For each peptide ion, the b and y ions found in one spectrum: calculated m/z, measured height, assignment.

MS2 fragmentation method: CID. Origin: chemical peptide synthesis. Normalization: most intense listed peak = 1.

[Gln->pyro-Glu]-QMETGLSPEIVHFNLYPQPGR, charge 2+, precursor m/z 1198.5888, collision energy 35
```
457.252; 0.03 [y4+]
473.170; 0.03 [b4+]
530.192; 0.12 [b5+]
554.305; 0.74 [y5+]
614.815; 0.05 [y10++]
643.276; 0.10 [b6+]
664.349; 0.02 [y11++]
717.368; 0.47 [y6+]
720.891; 0.05 [y12++]
730.308; 0.21 [b7+]
830.452; 0.16 [y7+]
833.939; 0.40 [y14++]
877.455; 0.31 [y15++]
921.940; 0.01 [b16++]
933.997; 0.02 [y16++]
944.495; 0.48 [y8+]
956.403; 0.04 [b9+]
962.507; 0.13 [y17++]
1013.031; 0.24 [y18++]
1034.496; 0.01 [b18++]
1069.487; 0.04 [b10+]
1077.553; 0.04 [y19++]
1091.563; 0.58 [y9+]
1111.533; 0.02 [b20++]
1143.073; 0.02 [y20++]
1168.555; 0.05 [b11+]
1228.622; 1.00 [y10+]
1305.614; 0.25 [b12+]
1327.691; 0.56 [y11+]
1440.775; 0.15 [y12+]
1452.683; 0.16 [b13+]
1566.726; 0.11 [b14+]
1569.817; 0.05 [y13+]
1666.870; 0.47 [y14+]
1679.810; 0.23 [b15+]
1753.902; 0.15 [y15+]
1842.873; 0.41 [b16+]
1924.008; 0.01 [y17+]
1939.926; 0.01 [b17+]
```

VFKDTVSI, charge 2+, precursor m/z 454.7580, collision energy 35
```
132.102; 0.05 [y1+]
219.134; 0.84 [y2+]
247.144; 0.25 [b2+]
318.202; 0.03 [y3+]
331.690; 0.02 [y6++]
375.239; 0.13 [b3+]
389.211; 0.14 [b7++]
405.224; 0.02 [y7++]
419.250; 0.02 [y4+]
490.266; 0.02 [b4+]
534.277; 0.05 [y5+]
591.314; 0.05 [b5+]
662.372; 1.00 [y6+]
690.382; 0.66 [b6+]
777.414; 0.34 [b7+]
809.440; 0.18 [y7+]
```

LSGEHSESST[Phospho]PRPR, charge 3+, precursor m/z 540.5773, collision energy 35
```
175.119; 0.03 [y1+]
201.123; 0.02 [b2+]
263.166; 1.00 [y4++]
272.172; 0.13 [y2+]
387.187; 0.02 [b4+]
440.705; 0.10 [y7++]
505.227; 0.01 [y8++]
524.246; 0.05 [b5+]
525.326; 0.07 [y4+]
548.743; 0.02 [y9++]
611.278; 0.02 [b6+]
617.272; 0.13 [y10++]
674.780; 0.07 [b12++]
710.304; 0.14 [y12++]
740.321; 0.03 [b7+]
753.820; 0.06 [y13++]
827.353; 0.01 [b8+]
1095.399; 0.02 [b10+]
1096.478; 0.01 [y9+]
```

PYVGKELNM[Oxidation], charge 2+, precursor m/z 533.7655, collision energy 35
```
166.053; 0.07 [y1+]
261.123; 0.53 [b2+]
280.096; 0.07 [y2+]
360.192; 0.20 [b3+]
393.180; 0.04 [y3+]
394.221; 0.01 [b7++]
403.707; 0.02 [y7++]
417.213; 0.03 [b4+]
451.243; 0.03 [b8++]
485.239; 0.03 [y8++]
522.223; 0.02 [y4+]
545.308; 0.03 [b5+]
650.318; 0.05 [y5+]
674.351; 0.03 [b6+]
707.339; 0.58 [y6+]
787.435; 0.13 [b7+]
806.408; 1.00 [y7+]
901.478; 0.16 [b8+]
969.471; 0.12 [y8+]
```

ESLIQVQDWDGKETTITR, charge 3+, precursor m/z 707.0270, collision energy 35
```
330.166; 0.02 [b3+]
389.251; 0.01 [y3+]
443.250; 0.02 [b4+]
453.256; 0.04 [y8++]
490.298; 0.03 [y4+]
510.770; 0.03 [y9++]
571.309; 0.01 [b5+]
591.346; 0.05 [y5+]
603.809; 0.04 [y10++]
661.323; 0.21 [y11++]
670.377; 0.03 [b6+]
720.389; 0.04 [y6+]
725.352; 0.45 [y12++]
774.886; 0.70 [y13++]
815.391; 0.02 [b14++]
838.916; 1.00 [y14++]
848.484; 0.02 [y7+]
895.458; 0.25 [y15++]
905.505; 0.03 [y8+]
913.463; 0.14 [b8+]
952.000; 0.08 [y16++]
972.981; 0.03 [b17++]
995.516; 0.01 [y17++]
```

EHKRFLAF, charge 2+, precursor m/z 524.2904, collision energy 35
```
166.086; 0.13 [y1+]
237.123; 0.13 [y2+]
267.109; 0.32 [b2+]
276.156; 0.03 [b4++]
350.207; 0.02 [y3+]
391.240; 0.03 [y6++]
395.204; 0.03 [b3+]
406.232; 0.10 [b6++]
441.751; 0.63 [b7++]
459.769; 1.00 [y7++]
497.276; 0.06 [y4+]
551.305; 0.03 [b4+]
653.377; 0.18 [y5+]
698.373; 0.02 [b5+]
781.472; 0.39 [y6+]
811.457; 0.10 [b6+]
882.494; 0.06 [b7+]
```

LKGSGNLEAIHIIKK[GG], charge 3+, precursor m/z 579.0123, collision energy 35
```
242.186; 0.09 [b2+]
261.156; 0.09 [y1+]
299.208; 0.01 [b3+]
376.742; 0.13 [y5++]
389.251; 0.07 [y2+]
433.285; 0.02 [y6++]
435.738; 0.01 [b9++]
468.803; 0.05 [y7++]
492.280; 0.01 [b10++]
502.335; 0.13 [y3+]
533.324; 0.02 [y8++]
557.304; 0.14 [b6+]
560.809; 0.13 [b11++]
589.866; 0.02 [y9++]
615.419; 0.13 [y4+]
617.351; 0.10 [b12++]
646.888; 0.02 [y10++]
670.388; 0.01 [b7+]
673.893; 0.05 [b13++]
675.399; 0.07 [y11++]
718.915; 0.07 [y12++]
737.941; 0.09 [b14++]
747.425; 1.00 [y13++]
752.478; 0.12 [y5+]
799.431; 0.02 [b8+]
811.473; 0.08 [y14++]
865.562; 0.02 [y6+]
870.468; 0.03 [b9+]
936.599; 0.02 [y7+]
983.552; 0.03 [b10+]
1065.641; 0.01 [y8+]
1233.695; 0.03 [b12+]
```

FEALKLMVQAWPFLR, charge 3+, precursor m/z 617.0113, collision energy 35
```
175.119; 0.01 [y1+]
266.666; 0.04 [y4++]
277.118; 0.10 [b2+]
348.155; 0.04 [b3+]
359.705; 0.05 [y5++]
395.224; 0.03 [y6++]
417.233; 0.02 [b7++]
435.271; 0.05 [y3+]
459.253; 0.11 [y7++]
461.239; 0.08 [b4+]
466.767; 0.05 [b8++]
508.787; 0.04 [y8++]
530.797; 0.20 [b9++]
532.324; 1.00 [y4+]
566.315; 0.17 [b10++]
574.308; 0.08 [y9++]
589.334; 0.43 [b5+]
659.355; 0.29 [b11++]
694.897; 0.11 [y11++]
702.419; 0.04 [b6+]
707.881; 0.02 [b12++]
718.404; 0.20 [y5+]
751.439; 0.06 [y12++]
781.415; 0.02 [b13++]
786.958; 0.74 [y13++]
789.441; 0.22 [y6+]
833.459; 0.06 [b7+]
837.957; 0.03 [b14++]
851.479; 0.04 [y14++]
917.499; 0.04 [y7+]
932.527; 0.05 [b8+]
1060.586; 0.04 [b9+]
1131.623; 0.10 [b10+]
1317.702; 0.02 [b11+]
```

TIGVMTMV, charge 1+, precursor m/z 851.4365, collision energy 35
```
350.174; 0.04 [y3+]
371.229; 0.13 [b4+]
481.215; 0.19 [y4+]
502.269; 0.40 [b5+]
580.283; 0.06 [y5+]
603.317; 0.36 [b6+]
637.305; 0.17 [y6+]
734.358; 1.00 [b7+]
```

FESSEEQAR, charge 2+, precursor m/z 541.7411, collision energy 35
```
175.119; 0.01 [y1+]
246.156; 0.03 [y2+]
277.118; 0.38 [b2+]
364.150; 0.07 [b3+]
374.215; 0.05 [y3+]
403.686; 0.02 [y7++]
451.182; 0.02 [b4+]
468.207; 0.02 [y8++]
503.257; 0.12 [y4+]
580.225; 0.04 [b5+]
632.300; 0.07 [y5+]
709.268; 0.02 [b6+]
719.332; 0.13 [y6+]
806.364; 1.00 [y7+]
837.326; 0.02 [b7+]
908.363; 0.02 [b8+]
935.406; 0.03 [y8+]
```